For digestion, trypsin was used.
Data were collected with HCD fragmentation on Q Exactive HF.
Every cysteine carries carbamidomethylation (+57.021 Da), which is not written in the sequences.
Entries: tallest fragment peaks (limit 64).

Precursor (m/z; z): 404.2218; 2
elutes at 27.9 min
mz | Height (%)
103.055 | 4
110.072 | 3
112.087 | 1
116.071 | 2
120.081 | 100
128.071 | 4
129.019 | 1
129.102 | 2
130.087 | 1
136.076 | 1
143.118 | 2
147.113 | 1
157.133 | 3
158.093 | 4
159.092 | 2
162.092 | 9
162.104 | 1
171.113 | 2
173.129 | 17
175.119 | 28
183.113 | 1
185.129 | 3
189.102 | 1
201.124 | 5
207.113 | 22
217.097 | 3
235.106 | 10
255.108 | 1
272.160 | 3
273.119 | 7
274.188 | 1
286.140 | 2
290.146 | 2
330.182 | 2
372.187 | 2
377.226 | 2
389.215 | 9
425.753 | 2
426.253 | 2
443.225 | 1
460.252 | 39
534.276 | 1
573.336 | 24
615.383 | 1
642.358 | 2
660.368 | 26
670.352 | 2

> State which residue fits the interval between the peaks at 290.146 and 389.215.
The gap equals 99.069 and corresponds to valine (V), which has a residue mass of 99.068.

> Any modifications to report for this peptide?
No, nothing to report.

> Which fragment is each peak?
175.12 -> y1, 290.15 -> y2, 389.22 -> y3, 460.25 -> y4, 573.34 -> y5, 660.37 -> y6, 235.11 -> b2, 158.09 -> y1-NH3, 273.12 -> y2-NH3, 372.19 -> y3-NH3, 443.23 -> y4-NH3, 642.36 -> y6-H2O, 217.10 -> b2-H2O, 330.18 -> b3-H2O, 207.11 -> a2, 143.12 -> int. AV-CO, 157.13 -> int. IA-CO, 171.11 -> int. AV, 173.13 -> int. SI-CO, 183.11 -> int. SI-H2O, 185.13 -> int. IA, 201.12 -> int. SI, 272.16 -> int. SIA, 286.14 -> int. AVD, 112.09 -> Imm-R-NH3, 120.08 -> Imm-F

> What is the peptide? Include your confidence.
FSIAVDR
P(correct): 0.99

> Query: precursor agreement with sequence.
From the calculated m/z, 404.2216, an error of +0.5 ppm follows.

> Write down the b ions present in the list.
b2.

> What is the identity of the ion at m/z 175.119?
The ion y1 accounts for m/z 175.119: the last residue (R), charge 1+.

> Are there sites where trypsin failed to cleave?
The peptide contains none.